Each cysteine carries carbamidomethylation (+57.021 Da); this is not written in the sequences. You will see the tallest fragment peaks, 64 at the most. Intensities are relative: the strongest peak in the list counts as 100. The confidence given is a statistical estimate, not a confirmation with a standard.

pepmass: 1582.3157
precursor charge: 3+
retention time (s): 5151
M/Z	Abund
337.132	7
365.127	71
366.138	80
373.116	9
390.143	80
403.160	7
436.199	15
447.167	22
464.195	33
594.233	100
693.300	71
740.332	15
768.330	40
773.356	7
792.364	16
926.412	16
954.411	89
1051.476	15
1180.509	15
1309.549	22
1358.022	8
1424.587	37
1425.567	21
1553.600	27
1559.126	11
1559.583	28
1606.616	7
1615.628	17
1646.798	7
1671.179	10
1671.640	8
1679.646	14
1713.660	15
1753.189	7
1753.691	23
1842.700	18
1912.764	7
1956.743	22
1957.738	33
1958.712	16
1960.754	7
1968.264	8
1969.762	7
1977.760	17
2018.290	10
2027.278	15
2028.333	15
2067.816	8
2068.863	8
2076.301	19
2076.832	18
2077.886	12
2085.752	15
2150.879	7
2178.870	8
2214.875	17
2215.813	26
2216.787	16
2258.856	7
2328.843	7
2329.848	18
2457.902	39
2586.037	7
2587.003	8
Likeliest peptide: DTWVEHWPEEDECQ[+0.9840]DEENQKQCQDLGAFTESMVVFGCPN (more likely than not); or DTWVEHWPEEDECQDEEN[+0.9840]QKQCQDLGAFTESMVVFGCPN (less likely); or DTWVEHWPEEDECQDEENQ[+0.9840]KQCQDLGAFTESMVVFGCPN (less likely)
Same sequence; the site is what is uncertain.
Protein: Complement C3 (C3, P01024); Species: Homo sapiens; Observed mass: 4743.925 Da
Fragment annotation for the leading candidate: 390.143 -> y3, 447.167 -> y4, 594.233 -> y5, 693.300 -> y6, 792.364 -> y7, 403.160 -> b3, 768.330 -> b6, 954.411 -> b7, 1051.476 -> b8, 1180.509 -> b9, 1309.549 -> b10, 1424.587 -> b11, 1553.600 -> b12, 1713.660 -> b13, 1842.700 -> b14, 1957.738 -> b15, 2215.813 -> b17, 2329.848 -> b18, 2457.902 -> b19, 2586.037 -> b20, 1615.628 -> b25++, 1679.646 -> b27++, 1753.189 -> b28++, 373.116 -> y3-NH3, 1606.616 -> b25-H2O++, 1671.179 -> b27-NH3++, 1968.264 -> b32-H2O++, 2018.290 -> b33-NH3++, 2067.816 -> b34-NH3++, 740.332 -> a6, 926.412 -> a7, 365.127 -> internal-FGC, 464.195 -> internal-VFGC, 1753.691 -> b28++ iso1

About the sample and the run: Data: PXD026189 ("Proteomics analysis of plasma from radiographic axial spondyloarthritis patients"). The sample analysed here came from Homo sapiens. Conditions of this sample: material: depleted plasma; treatment: adalimumab; clinical group: axial spondyloarthritis, responder. Cleaved with trypsin. The spectra were recorded on Q Exactive HF.